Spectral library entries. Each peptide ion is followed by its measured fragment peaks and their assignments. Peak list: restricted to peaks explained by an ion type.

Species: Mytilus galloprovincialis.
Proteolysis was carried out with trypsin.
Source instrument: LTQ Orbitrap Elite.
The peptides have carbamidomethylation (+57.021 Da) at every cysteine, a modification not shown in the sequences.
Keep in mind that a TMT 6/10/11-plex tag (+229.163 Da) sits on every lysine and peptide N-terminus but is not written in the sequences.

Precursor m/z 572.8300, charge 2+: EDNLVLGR
112.087	11	immonium R-NH3
158.093	19	y1-NH3
175.119	45	y1
215.114	17	y2-NH3
230.170	52	cleaved tag
232.141	12	y2
328.198	11	y3-NH3
331.218	5	a1
345.224	7	y3
359.213	8	b1
474.240	21	b2
560.290	8	a3
588.284	88	b3
671.422	65	y6
673.373	29	a4
701.368	100	b4
772.439	9	a5
786.446	28	y7
800.438	35	b5
913.523	10	b6
Assignment confidence: almost certain, 99%